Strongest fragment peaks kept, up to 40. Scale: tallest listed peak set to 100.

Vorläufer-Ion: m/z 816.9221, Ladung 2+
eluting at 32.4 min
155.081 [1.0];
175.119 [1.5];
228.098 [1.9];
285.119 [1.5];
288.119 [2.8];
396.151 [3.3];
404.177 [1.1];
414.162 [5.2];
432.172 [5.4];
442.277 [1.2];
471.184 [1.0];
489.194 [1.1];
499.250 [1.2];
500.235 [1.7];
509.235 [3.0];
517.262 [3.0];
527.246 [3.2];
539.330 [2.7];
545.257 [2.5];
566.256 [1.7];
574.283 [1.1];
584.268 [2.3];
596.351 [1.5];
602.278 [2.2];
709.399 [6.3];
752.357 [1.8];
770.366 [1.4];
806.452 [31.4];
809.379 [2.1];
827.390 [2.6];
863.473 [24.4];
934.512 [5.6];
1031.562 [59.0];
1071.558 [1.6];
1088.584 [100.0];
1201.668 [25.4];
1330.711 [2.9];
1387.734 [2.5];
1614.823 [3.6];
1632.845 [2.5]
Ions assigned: 175.119 y_1, 442.277 y_4, 539.330 y_5, 596.351 y_6, 709.399 y_7, 806.452 y_8, 863.473 y_9, 934.512 y_10, 1031.562 y_11, 1088.584 y_12, 1201.668 y_13, 1330.711 y_14, 1387.734 y_15, 432.172 b_5, 545.257 b_6, 602.278 b_7, 770.366 b_9, 827.390 b_10, 1071.558 y_12-NH3, 228.098 b_3-H2O, 285.119 b_4-H2O, 414.162 b_5-H2O, 527.246 b_6-H2O, 584.268 b_7-H2O, 752.357 b_9-H2O, 809.379 b_10-H2O, 404.177 a_5, 517.262 a_6, 574.283 a_7, 155.081 int GP, 288.119 int TGE
Best match: GSTGEIGPAGPP(+15.99)GPPGLR
Confidence in the match: very likely
Other contenders: none found
Molecular formula: C70H113N21O24
Theoretical neutral mass: 1631.8267 Da
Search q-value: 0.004
Neutral mass: 1631.830 Da
Residues whose order the peaks leave open: G1-T3, P15-L17

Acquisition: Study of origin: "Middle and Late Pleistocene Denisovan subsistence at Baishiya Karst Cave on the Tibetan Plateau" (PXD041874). Sample details: material: bone; setting: modern reference specimen. The proteins had been digested by trypsin. Analysis was carried out on Orbitrap Exploris 480.